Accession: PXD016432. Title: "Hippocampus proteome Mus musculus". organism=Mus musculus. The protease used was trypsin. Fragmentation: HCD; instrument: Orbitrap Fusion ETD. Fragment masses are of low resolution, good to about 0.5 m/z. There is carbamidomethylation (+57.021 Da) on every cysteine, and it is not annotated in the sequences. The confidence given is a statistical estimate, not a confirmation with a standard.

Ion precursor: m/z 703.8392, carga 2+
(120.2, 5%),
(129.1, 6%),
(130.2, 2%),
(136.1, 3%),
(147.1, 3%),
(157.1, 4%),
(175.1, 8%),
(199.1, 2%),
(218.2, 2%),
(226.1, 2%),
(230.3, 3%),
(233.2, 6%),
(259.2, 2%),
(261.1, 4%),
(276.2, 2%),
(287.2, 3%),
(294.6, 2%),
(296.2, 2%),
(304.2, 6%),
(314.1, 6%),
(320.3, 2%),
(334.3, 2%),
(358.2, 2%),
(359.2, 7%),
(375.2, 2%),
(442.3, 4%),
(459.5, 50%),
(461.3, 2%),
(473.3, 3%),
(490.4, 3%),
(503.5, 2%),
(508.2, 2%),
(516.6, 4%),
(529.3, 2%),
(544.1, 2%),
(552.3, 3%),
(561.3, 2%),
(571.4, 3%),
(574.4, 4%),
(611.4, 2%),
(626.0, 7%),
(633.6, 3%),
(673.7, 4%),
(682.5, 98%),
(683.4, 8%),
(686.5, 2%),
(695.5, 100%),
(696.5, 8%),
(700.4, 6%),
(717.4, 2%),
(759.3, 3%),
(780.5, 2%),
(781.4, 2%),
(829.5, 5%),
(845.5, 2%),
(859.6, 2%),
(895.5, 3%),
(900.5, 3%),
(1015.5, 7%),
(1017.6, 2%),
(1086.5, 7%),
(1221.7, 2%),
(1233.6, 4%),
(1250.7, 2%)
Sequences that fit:
  [+43.0058]-LFADAEEEQRR - 80%
Fragment assignments:
120.2: immonium F
129.1: a1
175.1: y1
276.2: a2
304.2: b2
314.1: y2-NH3
359.2: y5++
375.2: b3
442.3: y3-NH3
459.5: y3 or y7++
490.4: b4
552.3: y9++
561.3: b5
571.4: y4-NH3
626.0: y10++
700.4: y5-NH3
829.5: y6-NH3
900.5: y7-NH3
1015.5: y8-NH3
1086.5: y9-NH3
1233.6: y10-NH3
1250.7: y10